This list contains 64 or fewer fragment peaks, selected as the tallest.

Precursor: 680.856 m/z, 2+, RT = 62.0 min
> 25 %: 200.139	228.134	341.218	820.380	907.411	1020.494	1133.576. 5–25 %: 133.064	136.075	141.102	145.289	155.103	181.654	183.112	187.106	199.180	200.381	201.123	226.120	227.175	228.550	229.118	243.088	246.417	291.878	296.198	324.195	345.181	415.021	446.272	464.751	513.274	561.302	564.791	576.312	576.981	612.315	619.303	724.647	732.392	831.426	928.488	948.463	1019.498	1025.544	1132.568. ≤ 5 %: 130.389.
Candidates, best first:
1. NILISGSDDATVR: secure
Mods: none; Calculated monoisotopic mass: 1359.6994 Da; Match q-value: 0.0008
Fragment ions: {"int. IS-H2O": 183.11, "int. IL-CO": 199.18, "a(2)": 200.14, "int. IS": 201.12, "int. IL": 227.18, "b(2)": 228.13, "b(3)-NH3": 324.20, "b(3)": 341.22, "y(4)": 446.27, "y(5)": 561.30, "y(8)": 820.38, "y(9)": 907.41, "y(10)": 1020.49, "y(11)": 1133.58}

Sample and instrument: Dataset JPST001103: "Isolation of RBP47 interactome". Sample organism: Arabidopsis thaliana. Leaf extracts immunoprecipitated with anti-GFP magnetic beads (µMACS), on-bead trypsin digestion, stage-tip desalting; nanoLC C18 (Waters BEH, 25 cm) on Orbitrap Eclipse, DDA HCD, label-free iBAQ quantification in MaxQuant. Conditions of this sample: material: leaf; extract: anti-GFP immunoprecipitate, on-bead tryptic digest. Peptides were produced with trypsin as the protease.